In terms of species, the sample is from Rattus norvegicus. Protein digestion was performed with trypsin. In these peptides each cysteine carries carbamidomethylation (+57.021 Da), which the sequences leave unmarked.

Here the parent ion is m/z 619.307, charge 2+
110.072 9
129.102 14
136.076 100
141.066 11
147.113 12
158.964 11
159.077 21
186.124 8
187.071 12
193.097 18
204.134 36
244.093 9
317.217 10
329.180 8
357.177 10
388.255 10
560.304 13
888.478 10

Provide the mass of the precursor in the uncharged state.
1236.599 Da, where the mass equals 2 times (m/z − 1.00728).

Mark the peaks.
y_1 = 147.113; y_2 = 204.134; y_3 = 317.217; y_4 = 388.255; y_6 = 560.304; y_9 = 888.478; b_2 = 187.071; y_1-H2O = 129.102; y_2-H2O = 186.124; a_2 = 159.077; internal GDA = 244.093; internal TNL = 329.180; internal LGDA = 357.177; imm(Y) = 136.076

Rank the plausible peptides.
GEYTNLGDAIGK (0.99)

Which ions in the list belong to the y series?
y1, y2, y3, y4, y6 and y9.

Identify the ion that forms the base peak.
m/z 136.076: imm(Y), the immonium ion of tyrosine.

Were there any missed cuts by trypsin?
None present.

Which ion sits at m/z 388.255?
Peak at m/z 388.255, assigned y_4: the last 4 residues (AIGK), charge 1+.